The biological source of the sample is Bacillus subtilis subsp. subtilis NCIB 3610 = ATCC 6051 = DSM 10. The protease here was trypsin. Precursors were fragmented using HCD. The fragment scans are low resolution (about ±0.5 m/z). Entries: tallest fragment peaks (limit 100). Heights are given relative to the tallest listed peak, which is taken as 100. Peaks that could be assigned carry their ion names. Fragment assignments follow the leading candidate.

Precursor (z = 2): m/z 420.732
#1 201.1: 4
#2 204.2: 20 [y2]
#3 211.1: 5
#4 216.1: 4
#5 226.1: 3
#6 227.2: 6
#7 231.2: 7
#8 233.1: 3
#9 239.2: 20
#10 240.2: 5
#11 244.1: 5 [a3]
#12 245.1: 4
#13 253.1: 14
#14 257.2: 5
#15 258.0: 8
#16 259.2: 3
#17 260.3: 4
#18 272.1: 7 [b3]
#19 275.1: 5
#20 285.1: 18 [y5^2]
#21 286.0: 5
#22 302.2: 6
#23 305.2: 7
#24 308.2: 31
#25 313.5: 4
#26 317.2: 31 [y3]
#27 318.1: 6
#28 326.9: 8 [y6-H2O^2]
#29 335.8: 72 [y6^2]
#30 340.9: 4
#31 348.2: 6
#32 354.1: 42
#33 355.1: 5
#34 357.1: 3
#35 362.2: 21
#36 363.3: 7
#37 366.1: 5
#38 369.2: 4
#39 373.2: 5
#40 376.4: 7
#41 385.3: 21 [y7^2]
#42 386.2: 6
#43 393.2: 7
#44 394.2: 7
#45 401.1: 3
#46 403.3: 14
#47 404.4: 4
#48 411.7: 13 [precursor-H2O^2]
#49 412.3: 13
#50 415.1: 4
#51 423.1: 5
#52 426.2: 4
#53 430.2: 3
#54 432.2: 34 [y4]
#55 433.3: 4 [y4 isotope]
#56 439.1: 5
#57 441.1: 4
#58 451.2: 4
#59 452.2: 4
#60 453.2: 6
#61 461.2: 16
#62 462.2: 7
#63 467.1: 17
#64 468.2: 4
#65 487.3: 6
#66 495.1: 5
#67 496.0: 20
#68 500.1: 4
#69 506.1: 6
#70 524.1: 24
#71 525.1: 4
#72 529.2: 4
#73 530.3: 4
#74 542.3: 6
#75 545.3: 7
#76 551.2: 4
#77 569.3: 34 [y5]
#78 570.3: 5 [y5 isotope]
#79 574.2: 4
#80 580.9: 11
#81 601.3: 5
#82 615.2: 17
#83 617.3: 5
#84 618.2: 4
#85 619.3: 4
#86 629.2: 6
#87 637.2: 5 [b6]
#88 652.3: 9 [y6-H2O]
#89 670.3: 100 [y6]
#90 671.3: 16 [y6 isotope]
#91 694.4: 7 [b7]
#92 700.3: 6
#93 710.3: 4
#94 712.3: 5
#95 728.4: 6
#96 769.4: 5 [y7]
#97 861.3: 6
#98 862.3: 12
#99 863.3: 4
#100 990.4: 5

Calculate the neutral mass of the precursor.
In daltons, 839.449, from (m/z − 1.00728) × 2.

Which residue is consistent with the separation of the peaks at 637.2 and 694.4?
Difference 57.2, in line with glycine (G) (residue mass 57.0).

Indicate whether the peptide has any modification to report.
No modifications to list.

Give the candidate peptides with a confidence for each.
AVTHDLGK
Estimated confidence: 99%

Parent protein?
Putative ABC transporter substrate-binding lipoprotein YhfQ (yhfQ, C0SP94), residues 35 to 42.

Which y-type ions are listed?
y2, y3, y4, y5, y6 and y7.

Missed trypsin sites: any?
No.